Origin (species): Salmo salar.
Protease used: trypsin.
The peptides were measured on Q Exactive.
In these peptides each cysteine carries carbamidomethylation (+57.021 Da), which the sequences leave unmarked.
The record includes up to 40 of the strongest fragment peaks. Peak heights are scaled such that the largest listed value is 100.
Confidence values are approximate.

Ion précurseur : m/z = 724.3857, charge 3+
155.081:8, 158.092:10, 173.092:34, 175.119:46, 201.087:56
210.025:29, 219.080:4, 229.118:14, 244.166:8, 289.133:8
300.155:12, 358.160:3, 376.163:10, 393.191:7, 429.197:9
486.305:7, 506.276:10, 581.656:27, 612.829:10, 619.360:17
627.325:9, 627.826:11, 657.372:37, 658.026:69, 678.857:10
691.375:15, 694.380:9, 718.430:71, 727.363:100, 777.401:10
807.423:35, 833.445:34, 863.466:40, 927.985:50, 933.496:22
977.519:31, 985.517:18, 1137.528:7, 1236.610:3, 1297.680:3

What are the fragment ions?
mz,ion
158.092,y(1)-NH3
173.092,a(2)
175.119,y(1)
201.087,b(2)
219.080,SM internal
229.118,EV internal
289.133,y(2)-NH3
300.155,b(3)
358.160,EVE internal
376.163,y(3)-NH3
393.191,y(3)
429.197,b(4)
506.276,y(4)
612.829,b(10)++
619.360,y(5)
657.372,y(11)++
718.430,y(6)
727.363,b(12)++
863.466,y(14)-NH3++
927.985,y(15)-NH3++
933.496,b(16)++
977.519,y(16)-NH3++

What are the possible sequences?
AEVELCRPLRNDVLISMR
P(correct): 99%

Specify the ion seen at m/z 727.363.
For m/z 727.363, the assignment is b(12)++: the first 12 residues (AEVELCRPLRND), charge 2+.

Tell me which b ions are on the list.
b2, b3, b4, b10, b12 and b16.